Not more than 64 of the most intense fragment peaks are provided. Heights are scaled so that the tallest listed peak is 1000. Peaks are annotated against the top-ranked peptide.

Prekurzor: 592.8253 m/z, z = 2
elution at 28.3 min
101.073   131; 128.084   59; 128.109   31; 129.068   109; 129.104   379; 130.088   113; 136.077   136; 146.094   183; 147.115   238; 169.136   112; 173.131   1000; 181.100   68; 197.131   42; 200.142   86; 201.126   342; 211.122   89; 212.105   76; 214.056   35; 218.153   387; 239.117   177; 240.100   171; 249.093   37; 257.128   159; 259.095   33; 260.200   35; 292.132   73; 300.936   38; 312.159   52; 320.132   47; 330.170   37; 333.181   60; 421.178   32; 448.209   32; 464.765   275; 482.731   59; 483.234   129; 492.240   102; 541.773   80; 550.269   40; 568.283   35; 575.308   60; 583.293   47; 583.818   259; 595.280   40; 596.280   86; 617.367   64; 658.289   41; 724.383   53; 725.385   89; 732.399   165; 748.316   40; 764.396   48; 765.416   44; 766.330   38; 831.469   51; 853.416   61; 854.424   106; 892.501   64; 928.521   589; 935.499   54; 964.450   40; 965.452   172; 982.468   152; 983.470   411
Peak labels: 101.073 is a(1); 129.104 is y(1)-H2O; 130.088 is y(1)-NH3; 147.115 is y(1); 239.117 is b(2)-H2O; 240.100 is b(2)-NH3; 257.128 is b(2); 260.200 is y(2); 312.159 is PVD internal; 464.765 is y(8)²⁺; 550.269 is b(5)-H2O; 568.283 is b(5); 583.818 is prec-H2O²⁺; 617.367 is y(5); 732.399 is y(6); 831.469 is y(7); 928.521 is y(8)
Match: QQPVDQQTLK [99%]
Chemical formula: C50H85N15O18
Explained intensity: 36%
Organism: Leuconostoc gelidum
Precursor neutral mass: 1183.636 Da
Stretches of unproven order: Q6-T8

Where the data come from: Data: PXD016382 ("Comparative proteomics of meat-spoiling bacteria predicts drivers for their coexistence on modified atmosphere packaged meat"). Sample details: material: bacterial cells; medium: meat simulation medium; time: exponential growth phase. The proteins underwent trypsin digestion. These are HCD spectra acquired on Q Exactive HF-X.